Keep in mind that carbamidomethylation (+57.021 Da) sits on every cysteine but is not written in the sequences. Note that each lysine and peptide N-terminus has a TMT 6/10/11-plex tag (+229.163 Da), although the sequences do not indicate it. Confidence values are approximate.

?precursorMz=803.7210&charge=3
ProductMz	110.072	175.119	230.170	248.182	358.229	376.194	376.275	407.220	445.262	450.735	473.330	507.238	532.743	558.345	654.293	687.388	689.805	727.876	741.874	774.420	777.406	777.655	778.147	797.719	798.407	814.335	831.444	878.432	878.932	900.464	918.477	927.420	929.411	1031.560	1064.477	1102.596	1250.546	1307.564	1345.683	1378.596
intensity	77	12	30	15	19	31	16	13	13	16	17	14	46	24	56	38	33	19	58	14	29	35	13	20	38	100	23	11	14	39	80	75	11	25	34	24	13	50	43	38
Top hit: QSIESGSIAGGEHLCFMGSGR (secure)
Modified residues: only the fixed ones; Molecular formula: C97[13C]4H162N29[15N]O34S2; Precursor mass error: -0.2 ppm; Share of listed intensity explained: 78%; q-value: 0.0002; From protein: TBC1 domain family member 23 (Tbc1d23, D4AAH9); Protein positions: 385-405; Organism: Rattus norvegicus; Stretches of unproven order: G11-E12, G18-G20
Annotated peaks:
y7+: 814.335
b7+: 918.477
immonium H: 110.072
y8+: 927.420
b13++: 741.874
y12+: 1307.564
y9++: 532.743
b12+: 1345.683
b7-H2O+: 900.464
y13+: 1378.596
b4+: 687.388
y9+: 1064.477
y13++: 689.805
y4+: 376.194
intact tag: 230.170
b8+: 1031.560
b9+: 1102.596
b3+: 558.345
b6+: 831.444
prec-H2O+++: 797.719
b1+: 358.229
y5+: 507.238
b5+: 774.420
b15++ iso1: 878.932
y11+: 1250.546
b2+: 445.262
y1+: 175.119
b15++: 878.432

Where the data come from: organism=Rattus norvegicus. Sample details: material: adenohypophysis; multiplexed conditions: negative control and GnRH (gonadorelin) treated. Protease: trypsin. The peptide ions were fragmented by HCD; the mass spectrometer was Q Exactive HF.